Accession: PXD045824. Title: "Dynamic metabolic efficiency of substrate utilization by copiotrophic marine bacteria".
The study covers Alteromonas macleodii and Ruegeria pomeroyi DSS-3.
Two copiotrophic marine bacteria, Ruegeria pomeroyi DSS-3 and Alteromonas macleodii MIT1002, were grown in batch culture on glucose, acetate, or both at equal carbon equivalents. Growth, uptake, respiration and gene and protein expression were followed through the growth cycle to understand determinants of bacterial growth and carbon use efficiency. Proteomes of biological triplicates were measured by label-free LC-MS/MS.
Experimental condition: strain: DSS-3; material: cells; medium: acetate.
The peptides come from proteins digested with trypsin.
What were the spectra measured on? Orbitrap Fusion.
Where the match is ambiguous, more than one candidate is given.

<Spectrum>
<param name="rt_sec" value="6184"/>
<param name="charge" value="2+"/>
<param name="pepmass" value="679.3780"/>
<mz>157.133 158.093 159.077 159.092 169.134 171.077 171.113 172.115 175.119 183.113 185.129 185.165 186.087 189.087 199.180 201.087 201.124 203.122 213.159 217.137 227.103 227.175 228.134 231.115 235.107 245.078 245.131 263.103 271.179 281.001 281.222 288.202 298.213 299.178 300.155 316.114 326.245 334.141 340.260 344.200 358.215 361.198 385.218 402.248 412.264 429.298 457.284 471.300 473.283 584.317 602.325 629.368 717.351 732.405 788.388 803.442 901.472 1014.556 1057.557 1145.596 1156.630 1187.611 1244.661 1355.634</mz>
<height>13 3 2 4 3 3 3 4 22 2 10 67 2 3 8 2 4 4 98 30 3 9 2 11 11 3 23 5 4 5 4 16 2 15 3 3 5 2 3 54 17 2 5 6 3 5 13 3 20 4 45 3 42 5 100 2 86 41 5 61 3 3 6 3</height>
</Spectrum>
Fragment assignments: internal-LA-CO at 157.133, y1-NH3 at 158.093, y1 at 175.119, internal-LA at 185.129, a2 at 185.165, internal-AN at 186.087, internal-LL-CO at 199.180, internal-EA at 201.087, internal-VM-CO at 203.122, b2 at 213.159, internal-ML-CO at 217.137, internal-LL at 227.175, internal-NI at 228.134, internal-VM at 231.115, internal-DE at 245.078, internal-ML at 245.131, y2-NH3 at 271.179, y2 at 288.202, internal-LLA at 298.213, internal-LAD at 300.155, internal-ADE at 316.114, b3 at 344.200, internal-MLL at 358.215, y3-NH3 at 385.218, y3 at 402.248, b4 at 457.284, y4 at 473.283, y5-H2O at 584.317, y5 at 602.325, y6 at 717.351, y7 at 788.388, y8 at 901.472, y9 at 1014.556, y10 at 1145.596, y11 at 1244.661
Likeliest peptide: IVMLLADEANIR - 0.99
Elemental formula: C59H104N16O18S
Share of listed intensity explained: 88%
Backbone bonds with an ion: 11 of 11
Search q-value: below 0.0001
From protein: Aspartate--tRNA(Asp/Asn) ligase (aspS, Q5LUX6)
Location: 544-555
Residues the ladder does not order: none